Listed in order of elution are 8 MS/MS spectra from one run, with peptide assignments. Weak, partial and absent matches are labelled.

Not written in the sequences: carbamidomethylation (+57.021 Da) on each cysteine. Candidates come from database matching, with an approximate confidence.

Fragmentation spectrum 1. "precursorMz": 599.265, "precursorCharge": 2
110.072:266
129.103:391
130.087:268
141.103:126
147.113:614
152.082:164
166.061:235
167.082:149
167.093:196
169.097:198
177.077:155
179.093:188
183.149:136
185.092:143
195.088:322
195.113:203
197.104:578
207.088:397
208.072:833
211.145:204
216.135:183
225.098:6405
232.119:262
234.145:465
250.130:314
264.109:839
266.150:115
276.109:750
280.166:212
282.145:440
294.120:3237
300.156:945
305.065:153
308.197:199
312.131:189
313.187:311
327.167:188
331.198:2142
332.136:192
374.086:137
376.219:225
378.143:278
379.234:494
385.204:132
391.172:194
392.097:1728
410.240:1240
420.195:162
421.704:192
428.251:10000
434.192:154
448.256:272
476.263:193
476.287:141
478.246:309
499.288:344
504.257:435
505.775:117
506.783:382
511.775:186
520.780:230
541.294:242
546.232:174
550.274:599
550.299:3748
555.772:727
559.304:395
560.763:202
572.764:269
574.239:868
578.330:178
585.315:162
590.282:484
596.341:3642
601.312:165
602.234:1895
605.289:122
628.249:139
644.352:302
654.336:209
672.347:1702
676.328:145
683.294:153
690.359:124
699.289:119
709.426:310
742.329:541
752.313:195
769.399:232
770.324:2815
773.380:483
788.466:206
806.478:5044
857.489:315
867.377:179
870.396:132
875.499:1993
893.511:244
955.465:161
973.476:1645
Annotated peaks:
- y1+ +K, 147.113
- y4+ +TGA, 376.219
- y6+ +ND, 605.289
- y7+ +A, 676.328
- y8+ +P, 773.380
- y1-H2O+, 129.103
- y1-NH3+, 130.087
- y9-H3PO4++, 421.704
- y10-H3PO4++, 478.246
- b4-H3PO4+, 327.167
- p-H3PO4++, 550.274
Interpretation: SGLS[Phospho]PANDTGAK - fairly high, 90%
Elemental formula: C45H77N14O22P | Calculated monoisotopic mass: 1196.5074 Da | Matched intensity: 5% | From protein: Glycylpeptide N-tetradecanoyltransferase 1 (Nmt1, O70310)

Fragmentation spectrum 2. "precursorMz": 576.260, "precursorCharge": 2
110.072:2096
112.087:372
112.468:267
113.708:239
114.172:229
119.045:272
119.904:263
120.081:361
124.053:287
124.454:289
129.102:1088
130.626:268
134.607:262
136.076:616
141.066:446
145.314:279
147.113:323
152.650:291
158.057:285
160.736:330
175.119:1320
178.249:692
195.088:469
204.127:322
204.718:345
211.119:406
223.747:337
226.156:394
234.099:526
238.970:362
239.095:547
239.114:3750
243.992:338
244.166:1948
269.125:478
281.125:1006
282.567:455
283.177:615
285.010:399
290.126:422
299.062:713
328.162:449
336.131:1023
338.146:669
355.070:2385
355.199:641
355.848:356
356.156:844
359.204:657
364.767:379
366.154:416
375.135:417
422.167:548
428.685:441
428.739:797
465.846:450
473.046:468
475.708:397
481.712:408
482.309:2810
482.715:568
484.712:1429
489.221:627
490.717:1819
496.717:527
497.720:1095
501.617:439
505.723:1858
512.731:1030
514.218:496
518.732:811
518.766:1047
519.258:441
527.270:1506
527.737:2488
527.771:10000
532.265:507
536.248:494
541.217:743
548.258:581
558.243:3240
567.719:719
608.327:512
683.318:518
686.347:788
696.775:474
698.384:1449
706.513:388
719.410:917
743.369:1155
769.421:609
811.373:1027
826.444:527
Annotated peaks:
- y1+ +R, 175.119
- y4+ +PPL, 482.309
- y6+ +SE, 698.384
- y7+ +A, 769.421
- y8+ +G, 826.444
- b2-H3PO4+, 141.066
- b5-H3PO4+, 356.156
- p-H3PO4++, 527.270
- R-NH3 immonium, 112.087
Interpretation: S[Phospho]ASGASEPPLR - medium, 80%; alternatively SAS[Phospho]GASEPPLR - very low, 10%
Localization is not certain.
From protein: UPF0488 protein C8orf33 homolog (Q3U6N9)

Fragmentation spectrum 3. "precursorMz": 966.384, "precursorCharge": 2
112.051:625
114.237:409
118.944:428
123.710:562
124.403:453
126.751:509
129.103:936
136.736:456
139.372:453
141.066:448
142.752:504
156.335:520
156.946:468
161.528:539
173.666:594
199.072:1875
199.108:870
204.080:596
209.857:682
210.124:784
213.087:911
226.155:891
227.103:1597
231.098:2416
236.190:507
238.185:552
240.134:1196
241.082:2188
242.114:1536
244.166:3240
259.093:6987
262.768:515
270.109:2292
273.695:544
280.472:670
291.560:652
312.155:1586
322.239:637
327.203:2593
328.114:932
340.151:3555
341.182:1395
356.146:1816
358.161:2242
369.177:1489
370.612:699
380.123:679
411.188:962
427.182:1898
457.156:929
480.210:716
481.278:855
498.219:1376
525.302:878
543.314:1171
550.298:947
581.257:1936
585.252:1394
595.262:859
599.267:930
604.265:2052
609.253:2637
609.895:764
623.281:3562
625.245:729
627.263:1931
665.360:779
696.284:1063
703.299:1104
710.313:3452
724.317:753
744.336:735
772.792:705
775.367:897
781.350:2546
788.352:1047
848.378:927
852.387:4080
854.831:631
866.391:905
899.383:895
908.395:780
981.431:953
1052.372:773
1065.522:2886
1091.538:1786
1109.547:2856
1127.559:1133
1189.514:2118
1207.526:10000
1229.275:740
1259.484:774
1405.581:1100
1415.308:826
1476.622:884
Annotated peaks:
- y2+ +PK, 244.166
- y5+ +PTT[Phospho], 623.281
- y6+ +S, 710.313
- y7+ +A, 781.350
- y8+ +A, 852.387
- y9+ +E, 981.431
- y11+ +PE, 1207.526
- y11++, 604.265
- b2+ +EE, 259.093
- b3+ +V, 358.161
- y1-H2O+, 129.103
- y2-H2O+, 226.155
- y3-H3PO4+, 327.203
- y5-H3PO4+, 525.302
- y11-H3PO4+, 1109.547
- y11-H2O+, 1189.514
- y11-H2O++, 595.262
- y13-H3PO4+, 1405.581
- y13-H3PO4++, 703.299
- y14-H3PO4+, 1476.622
- y15-H3PO4++, 788.352
- b2-H2O+, 241.082
- b3-H2O+, 340.151
- b4-H2O+, 411.188
- b5-H3PO4+, 498.219
- b6-H3PO4+, 627.263
- b7-H3PO4+, 724.317
- a2+, 231.098
- int. PT, 199.108
- int. EP, 227.103
- int. EPE, 356.146
- int. PTT[Phospho], 380.123
- int. PEEA, 427.182
- int. PEEAAS, 585.252
Interpretation: EEVAS[Phospho]EPEEAASPTT[Phospho]PK - fairly high, 95%
Elemental formula: C74H120N18O38P2 | Calculated monoisotopic mass: 1930.7486 Da | Matched intensity: 58% | From protein: Nucleolar protein 56 (Nop56, Q9D6Z1)

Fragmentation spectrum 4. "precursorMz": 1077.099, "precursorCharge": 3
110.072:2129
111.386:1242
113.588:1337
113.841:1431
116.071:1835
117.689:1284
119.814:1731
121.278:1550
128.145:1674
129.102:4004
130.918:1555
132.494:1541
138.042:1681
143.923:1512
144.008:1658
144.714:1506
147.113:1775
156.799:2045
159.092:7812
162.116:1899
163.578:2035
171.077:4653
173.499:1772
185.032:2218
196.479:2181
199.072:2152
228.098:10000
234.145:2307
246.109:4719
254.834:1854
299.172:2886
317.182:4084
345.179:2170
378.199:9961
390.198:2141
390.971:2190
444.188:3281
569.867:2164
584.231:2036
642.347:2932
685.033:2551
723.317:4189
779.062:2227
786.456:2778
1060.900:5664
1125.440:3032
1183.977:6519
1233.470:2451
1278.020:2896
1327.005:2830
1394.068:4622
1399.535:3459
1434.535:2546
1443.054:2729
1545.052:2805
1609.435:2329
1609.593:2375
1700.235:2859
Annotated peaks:
- y1+ +K, 147.113
- y2+ +S, 234.145
- y4+ +GS, 378.199
- y7+ +TED, 723.317
- y18++, 1060.900
- y23++, 1399.535
- y24++ +S, 1443.054
- b3+ +STG, 246.109
- b4+ +V, 345.179
- y1-H2O+, 129.102
- y21-H3PO4++, 1183.977
- y24-H3PO4++, 1394.068
- y24-NH3++, 1434.535
- b2-H2O+, 171.077
- b3-H2O+, 228.098
- a4+, 317.182
- W immonium, 159.092
Interpretation: STGVSFWTQDSDENEQERQS[Phospho]DTEDGSSK - low, 60%; alternatively STGVSFWTQDS[Phospho]DENEQERQSDTEDGSSK - very low, 25%; alternatively anything else - very low, 15%
Localization is not certain.
From protein: Protein phosphatase 1 regulatory subunit 12A (Ppp1r12a, Q9DBR7)

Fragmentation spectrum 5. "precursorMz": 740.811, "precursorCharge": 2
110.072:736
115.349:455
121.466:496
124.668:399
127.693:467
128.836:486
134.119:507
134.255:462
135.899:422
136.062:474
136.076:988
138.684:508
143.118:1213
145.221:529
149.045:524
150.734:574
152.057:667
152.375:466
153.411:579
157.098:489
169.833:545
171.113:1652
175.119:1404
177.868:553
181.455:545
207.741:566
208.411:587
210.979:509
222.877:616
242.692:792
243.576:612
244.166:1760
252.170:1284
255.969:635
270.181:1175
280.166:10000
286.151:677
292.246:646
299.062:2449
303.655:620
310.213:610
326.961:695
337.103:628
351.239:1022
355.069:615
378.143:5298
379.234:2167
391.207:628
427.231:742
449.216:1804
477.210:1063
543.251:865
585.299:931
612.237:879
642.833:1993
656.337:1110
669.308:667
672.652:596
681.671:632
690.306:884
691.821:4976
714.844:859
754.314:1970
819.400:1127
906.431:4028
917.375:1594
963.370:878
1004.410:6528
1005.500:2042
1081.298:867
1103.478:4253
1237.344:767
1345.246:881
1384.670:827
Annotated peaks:
- y2+ +PK, 244.166
- y6+, 612.237
- y8+ +AA, 754.314
- y9+ +Y, 917.375
- y10+ +S, 1004.410
- y11+ +V, 1103.478
- b3+ +S[Phospho]PL, 378.143
- b4+ +V, 477.210
- y5-H3PO4+, 427.231
- y7-H3PO4+, 585.299
- y8-H3PO4+, 656.337
- y9-H3PO4+, 819.400
- y10-H3PO4+, 906.431
- y11-H3PO4+, 1005.500
- b3-H3PO4+, 280.166
- b4-H3PO4+, 379.234
- a4+, 449.216
- p-H3PO4++, 691.821
- int. PLV, 310.213
- Y immonium, 136.076
Interpretation: S[Phospho]PLVSYAASGGS[Phospho]PK - fairly high, 95%
Elemental formula: C58H95N15O26P2 | Calculated monoisotopic mass: 1479.6048 Da | Matched intensity: 57% | From protein: Rho guanine nucleotide exchange factor 26 (Arhgef26, D3YYY8)

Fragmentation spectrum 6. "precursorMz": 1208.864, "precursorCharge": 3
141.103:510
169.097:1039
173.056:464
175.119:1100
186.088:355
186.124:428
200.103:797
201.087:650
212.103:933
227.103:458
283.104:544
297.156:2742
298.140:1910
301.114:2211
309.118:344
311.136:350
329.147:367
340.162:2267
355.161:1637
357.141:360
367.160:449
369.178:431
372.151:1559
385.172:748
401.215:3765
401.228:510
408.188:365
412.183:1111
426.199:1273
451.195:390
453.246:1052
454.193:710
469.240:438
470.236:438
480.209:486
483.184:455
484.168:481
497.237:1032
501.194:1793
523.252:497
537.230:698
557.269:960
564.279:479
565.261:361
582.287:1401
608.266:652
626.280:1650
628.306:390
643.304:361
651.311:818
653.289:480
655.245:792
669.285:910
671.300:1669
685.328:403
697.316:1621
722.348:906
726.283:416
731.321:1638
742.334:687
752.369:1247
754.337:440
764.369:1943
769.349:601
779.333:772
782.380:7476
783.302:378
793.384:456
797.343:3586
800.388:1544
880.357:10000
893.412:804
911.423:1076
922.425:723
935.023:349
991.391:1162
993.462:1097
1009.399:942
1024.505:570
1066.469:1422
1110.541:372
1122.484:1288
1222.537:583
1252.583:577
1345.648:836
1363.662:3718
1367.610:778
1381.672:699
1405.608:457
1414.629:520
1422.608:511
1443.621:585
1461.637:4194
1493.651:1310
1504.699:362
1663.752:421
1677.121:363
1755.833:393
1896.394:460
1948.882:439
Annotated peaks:
- y1+ +R, 175.119
- y3+ +PE, 401.215
- y5+ +SS[Phospho], 655.245
- y6+ +A, 726.283
- y7+ +G, 783.302
- y8+ +P, 880.357
- y9+ +E, 1009.399
- y10+ +L, 1122.484
- y13+ +PNQ, 1461.637
- y13++, 731.321
- y20++, 1066.469
- y27++, 1414.629
- b2+ +DG, 173.056
- b3+ +Q, 301.114
- b4+ +A, 372.151
- b5+ +E, 501.194
- b7+ +PA, 669.285
- b8+ +Q, 797.343
- b12+, 1222.537
- b14+ +AE, 1422.608
- b15+ +A, 1493.651
- y4-H3PO4+, 470.236
- y5-H3PO4+, 557.269
- y6-H3PO4+, 628.306
- y7-H3PO4+, 685.328
- y8-H3PO4+, 782.380
- y9-H3PO4+, 911.423
- y9-H2O+, 991.391
- y10-H3PO4+, 1024.505
- y13-H3PO4+, 1363.662
- y13-H2O+, 1443.621
- y25-H3PO4++, 1252.583
- b3-H2O+, 283.104
- b5-H2O+, 483.184
- b5-NH3+, 484.168
- b8-H2O+, 779.333
- a8+, 769.349
- int. PA-CO, 141.103
- int. PA, 169.097
- int. GQ, 186.088
- int. QA, 200.103
- int. AE, 201.087
- int. PN, 212.103
- int. EP, 227.103
- int. PAQ, 297.156
- int. AEP, 298.140
- int. QAE-H2O, 311.136
- int. QAE, 329.147
- int. QPN, 340.162
- int. QPE, 355.161
- int. AEPA, 369.178
- int. PAES, 385.172
- int. QAEP, 426.199
- int. PNQL, 453.246
- int. PEQAA, 497.237
- int. PAQPE, 523.252
- int. PNQLE, 582.287
- int. PEQAAE, 626.280
- int. PAQPEQ, 651.311
Interpretation: DGQAEPAQPEQAAEAPAESSAQPNQLEPGASS[Phospho]PER - fairly high, 95%
Elemental formula: C145H227N44O63P | Calculated monoisotopic mass: 3623.5649 Da | Matched intensity: 75% | From protein: Zinc finger and BTB domain-containing protein 20 (Zbtb20, Q8K0L9)

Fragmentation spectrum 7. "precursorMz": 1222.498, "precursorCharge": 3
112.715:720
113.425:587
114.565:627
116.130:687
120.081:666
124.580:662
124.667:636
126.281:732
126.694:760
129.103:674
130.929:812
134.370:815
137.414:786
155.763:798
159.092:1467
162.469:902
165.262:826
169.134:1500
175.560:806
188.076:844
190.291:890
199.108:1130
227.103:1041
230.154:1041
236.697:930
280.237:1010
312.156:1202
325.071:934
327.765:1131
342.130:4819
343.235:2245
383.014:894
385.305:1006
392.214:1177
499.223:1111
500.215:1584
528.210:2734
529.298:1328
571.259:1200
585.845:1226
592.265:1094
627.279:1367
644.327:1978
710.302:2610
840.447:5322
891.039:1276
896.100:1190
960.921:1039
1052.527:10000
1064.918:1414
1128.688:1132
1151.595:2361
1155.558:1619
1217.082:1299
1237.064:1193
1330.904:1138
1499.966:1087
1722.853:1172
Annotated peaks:
- y3+ +PVK, 343.235
- y5+ +AD, 529.298
- y6+ +D, 644.327
- y8+ +PV, 840.447
- y10+ +PD, 1052.527
- y11+ +V, 1151.595
- y1-H2O+, 129.103
- int. VPD, 312.156
- int. PED, 342.130
- int. PEDW, 528.210
- int. PACLE, 571.259
- int. PEDWV, 627.279
- W immonium, 159.092
Interpretation: T[Phospho]DPACLETGQDSEDDSGEPEDWVPDPVDADPVK - very low, 20%; alternatively TDPACLET[Phospho]GQDSEDDSGEPEDWVPDPVDADPVK - very low, 15%; alternatively TDPACLETGQDS[Phospho]EDDSGEPEDWVPDPVDADPVK - very low, 15%; alternatively TDPACLETGQDSEDDS[Phospho]GEPEDWVPDPVDADPVK - very low, 10%; alternatively anything else - low, 40%
Localization is not certain.

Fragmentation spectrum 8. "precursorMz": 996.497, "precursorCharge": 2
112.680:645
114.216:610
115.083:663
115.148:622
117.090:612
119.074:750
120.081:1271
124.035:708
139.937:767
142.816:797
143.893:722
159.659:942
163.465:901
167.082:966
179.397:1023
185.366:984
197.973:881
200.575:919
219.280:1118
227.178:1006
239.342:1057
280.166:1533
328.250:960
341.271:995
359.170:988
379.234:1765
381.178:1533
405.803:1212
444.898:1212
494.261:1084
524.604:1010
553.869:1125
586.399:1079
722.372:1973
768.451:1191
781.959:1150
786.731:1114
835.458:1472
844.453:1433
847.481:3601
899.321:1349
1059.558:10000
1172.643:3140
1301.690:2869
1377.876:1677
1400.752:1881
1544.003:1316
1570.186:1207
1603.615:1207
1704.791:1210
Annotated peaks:
- y8+, 847.481
- y10+ +PD, 1059.558
- y11+ +I, 1172.643
- y12+ +E, 1301.690
- y13+ +V, 1400.752
- b4-H3PO4+, 381.178
- b5-H3PO4+, 494.261
- b7-H3PO4+, 722.372
- b8-H3PO4+, 835.458
- F immonium, 120.081
Interpretation: DVS[Phospho]PIVEIPDAAFIQAAR - fairly high, 90%
Elemental formula: C86H139N22O30P | Calculated monoisotopic mass: 1990.9765 Da | Matched intensity: 41% | From protein: Intron Large complex component GCFC2 (Gcfc2, Q8BKT3)

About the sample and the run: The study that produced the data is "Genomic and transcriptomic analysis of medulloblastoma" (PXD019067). Sample from Mus musculus. Sample details: material: cerebellar neural progenitor cells (primary culture); extract: phosphopeptides. The digest was prepared with trypsin. Acquired on LTQ Orbitrap Elite.